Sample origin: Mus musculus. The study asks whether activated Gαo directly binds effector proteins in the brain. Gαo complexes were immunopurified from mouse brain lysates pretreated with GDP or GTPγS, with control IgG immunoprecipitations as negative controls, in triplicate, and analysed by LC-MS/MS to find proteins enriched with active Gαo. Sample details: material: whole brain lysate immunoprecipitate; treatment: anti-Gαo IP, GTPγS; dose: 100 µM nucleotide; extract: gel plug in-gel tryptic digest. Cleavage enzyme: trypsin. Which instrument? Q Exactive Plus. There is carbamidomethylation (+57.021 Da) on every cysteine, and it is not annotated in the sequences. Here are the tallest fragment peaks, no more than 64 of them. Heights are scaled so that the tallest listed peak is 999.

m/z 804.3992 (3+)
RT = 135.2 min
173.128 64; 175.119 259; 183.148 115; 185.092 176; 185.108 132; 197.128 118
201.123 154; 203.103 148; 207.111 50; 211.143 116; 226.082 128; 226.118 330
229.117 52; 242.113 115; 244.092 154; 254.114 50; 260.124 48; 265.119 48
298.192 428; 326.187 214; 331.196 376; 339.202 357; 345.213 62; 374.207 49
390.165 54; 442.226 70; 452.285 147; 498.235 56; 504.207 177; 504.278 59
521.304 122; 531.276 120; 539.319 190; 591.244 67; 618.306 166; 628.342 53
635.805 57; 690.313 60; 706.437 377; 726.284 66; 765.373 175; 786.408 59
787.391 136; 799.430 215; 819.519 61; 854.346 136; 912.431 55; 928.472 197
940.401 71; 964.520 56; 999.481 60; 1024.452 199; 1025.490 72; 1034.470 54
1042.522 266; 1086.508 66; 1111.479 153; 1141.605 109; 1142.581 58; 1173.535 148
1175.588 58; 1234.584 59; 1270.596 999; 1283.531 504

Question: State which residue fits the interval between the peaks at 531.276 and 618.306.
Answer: Peak-to-peak difference 87.030; matches serine (S), residue mass 87.032.

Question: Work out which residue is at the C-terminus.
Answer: Residue: lysine (K).

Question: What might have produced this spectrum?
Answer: {"PQIISPYENVPSSSFFSAEPSK": "high, 99%"}

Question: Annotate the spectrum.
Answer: y3 at 331.196, y5 at 531.276, y6 at 618.306, y7 at 765.373, y8 at 912.431, y9 at 999.481, y10 at 1086.508, y11 at 1173.535, y12 at 1270.596, y12++ at 635.805, b2 at 226.118, b3 at 339.202, b4 at 452.285, b5 at 539.319, b7 at 799.430, b8 at 928.472, b9 at 1042.522, b10 at 1141.605, y4-H2O at 442.226, b5-H2O at 521.304, b9-NH3 at 1025.490, int IS-CO at 173.128, int SP at 185.092, int VP at 197.128, int IS at 201.123, int EN-H2O at 226.082, int EN at 244.092, int PYE at 390.165, int PYEN at 504.207

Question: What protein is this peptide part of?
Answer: Ankyrin-2 (Ank2, Q8C8R3), residues 2879 to 2900.

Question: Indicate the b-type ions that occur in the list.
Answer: b2, b3, b4, b5, b7, b8, b9 and b10.

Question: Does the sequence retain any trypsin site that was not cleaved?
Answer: None.

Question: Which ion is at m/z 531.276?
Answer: The identity of the m/z 531.276 peak is y5: the last 5 residues (AEPSK), charge 1+.